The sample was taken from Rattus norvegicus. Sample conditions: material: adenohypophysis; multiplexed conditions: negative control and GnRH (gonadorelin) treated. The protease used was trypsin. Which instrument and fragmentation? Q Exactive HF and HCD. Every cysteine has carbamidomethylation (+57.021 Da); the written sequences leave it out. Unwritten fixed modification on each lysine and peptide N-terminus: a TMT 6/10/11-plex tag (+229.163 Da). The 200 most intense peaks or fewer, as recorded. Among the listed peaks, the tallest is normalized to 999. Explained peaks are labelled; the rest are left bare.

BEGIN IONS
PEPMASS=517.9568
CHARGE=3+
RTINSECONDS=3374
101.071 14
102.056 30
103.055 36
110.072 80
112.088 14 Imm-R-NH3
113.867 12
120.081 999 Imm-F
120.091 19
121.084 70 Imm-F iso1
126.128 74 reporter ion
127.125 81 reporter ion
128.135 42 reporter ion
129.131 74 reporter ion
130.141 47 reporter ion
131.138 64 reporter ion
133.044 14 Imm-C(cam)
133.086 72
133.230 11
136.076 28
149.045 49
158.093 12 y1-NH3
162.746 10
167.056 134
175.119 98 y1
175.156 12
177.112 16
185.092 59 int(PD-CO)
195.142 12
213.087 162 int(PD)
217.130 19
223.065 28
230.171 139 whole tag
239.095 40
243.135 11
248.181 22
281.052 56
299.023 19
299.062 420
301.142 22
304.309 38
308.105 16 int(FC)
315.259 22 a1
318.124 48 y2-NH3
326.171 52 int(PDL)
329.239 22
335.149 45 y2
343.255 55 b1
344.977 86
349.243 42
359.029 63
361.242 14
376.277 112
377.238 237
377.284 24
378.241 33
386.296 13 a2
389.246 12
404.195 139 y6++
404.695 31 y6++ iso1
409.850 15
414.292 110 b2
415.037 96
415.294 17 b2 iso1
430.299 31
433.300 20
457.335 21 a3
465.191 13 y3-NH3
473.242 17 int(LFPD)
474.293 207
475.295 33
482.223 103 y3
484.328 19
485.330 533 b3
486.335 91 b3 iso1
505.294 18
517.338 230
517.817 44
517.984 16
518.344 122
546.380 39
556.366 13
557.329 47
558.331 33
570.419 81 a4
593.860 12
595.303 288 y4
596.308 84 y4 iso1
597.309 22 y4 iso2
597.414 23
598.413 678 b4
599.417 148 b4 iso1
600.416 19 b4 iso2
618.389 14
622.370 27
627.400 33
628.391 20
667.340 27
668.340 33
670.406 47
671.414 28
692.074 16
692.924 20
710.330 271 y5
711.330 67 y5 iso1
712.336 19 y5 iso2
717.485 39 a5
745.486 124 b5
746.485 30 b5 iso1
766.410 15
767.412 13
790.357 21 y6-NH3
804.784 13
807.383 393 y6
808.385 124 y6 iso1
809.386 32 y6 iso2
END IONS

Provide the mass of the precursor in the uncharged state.
From (m/z − 1.00728) × 3 we get 1550.849 Da.

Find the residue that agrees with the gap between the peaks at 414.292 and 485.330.
It works out to 71.038, which fits alanine (A) (residue mass 71.037).

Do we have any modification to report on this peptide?
No modification to report.

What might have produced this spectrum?
LAALFPDLFCR
How sure: 0.99

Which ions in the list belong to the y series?
y1, y2, y3, y4, y5 and y6.

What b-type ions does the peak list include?
b1, b2, b3, b4 and b5.

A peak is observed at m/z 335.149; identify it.
m/z 335.149 is y2: the last 2 residues (CR), charge 1+.